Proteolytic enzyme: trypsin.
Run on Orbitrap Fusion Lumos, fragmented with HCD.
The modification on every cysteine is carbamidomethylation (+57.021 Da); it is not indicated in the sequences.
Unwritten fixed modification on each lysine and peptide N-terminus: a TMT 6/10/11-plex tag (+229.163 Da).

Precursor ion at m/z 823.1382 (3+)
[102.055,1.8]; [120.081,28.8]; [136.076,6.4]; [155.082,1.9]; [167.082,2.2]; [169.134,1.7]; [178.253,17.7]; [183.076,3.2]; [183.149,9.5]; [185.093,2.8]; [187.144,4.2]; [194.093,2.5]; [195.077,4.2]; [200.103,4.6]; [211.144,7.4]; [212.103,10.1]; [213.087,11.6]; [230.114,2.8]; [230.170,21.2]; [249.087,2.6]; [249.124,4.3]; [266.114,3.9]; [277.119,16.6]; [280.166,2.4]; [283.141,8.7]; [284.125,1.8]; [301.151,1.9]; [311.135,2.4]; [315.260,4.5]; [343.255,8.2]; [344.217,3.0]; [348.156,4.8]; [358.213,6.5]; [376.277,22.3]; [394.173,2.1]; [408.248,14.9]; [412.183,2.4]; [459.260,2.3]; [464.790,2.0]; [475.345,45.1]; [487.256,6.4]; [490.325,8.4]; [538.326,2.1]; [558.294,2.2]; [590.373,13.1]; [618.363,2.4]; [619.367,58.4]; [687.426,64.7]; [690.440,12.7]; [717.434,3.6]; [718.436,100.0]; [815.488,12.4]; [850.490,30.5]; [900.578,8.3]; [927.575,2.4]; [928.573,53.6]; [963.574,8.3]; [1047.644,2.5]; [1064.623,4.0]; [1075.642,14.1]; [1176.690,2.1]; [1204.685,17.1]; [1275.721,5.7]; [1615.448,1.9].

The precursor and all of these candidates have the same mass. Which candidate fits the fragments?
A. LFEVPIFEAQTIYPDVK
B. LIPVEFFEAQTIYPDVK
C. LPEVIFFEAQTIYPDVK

Option: A; peptide: LFEVPIFEAQTIYPDVK. Series b and y, matched ions: 17 for A, 13 for B and 13 for C.

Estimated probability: 0.99
Annotation: immonium E 102.055; immonium F 120.081; immonium Y 136.076; internal PI-CO 183.149; internal PD-CO 185.093; internal AQ 200.103; internal PI 211.144; internal QT-H2O 212.103; internal PD 213.087; internal QT 230.114; intact tag 230.170; internal FE-CO 249.124; internal FE 277.119; internal AQT-H2O 283.141; internal AQT 301.151; a1 315.260; b1 343.255; y4++ 344.217; internal FEA 348.156; internal PIF 358.213; y1 376.277; y2 475.345; internal PIFE 487.256; b2 490.325; internal PIFEA 558.294; y3 590.373; b3 619.367; y4 687.426; a4 690.440; b4 718.436; b5 815.488; y5 850.490; a6 900.578; b6 928.573; y6 963.574; a7 1047.644; y7 1064.623; b7 1075.642; a8 1176.690; b8 1204.685; b9 1275.721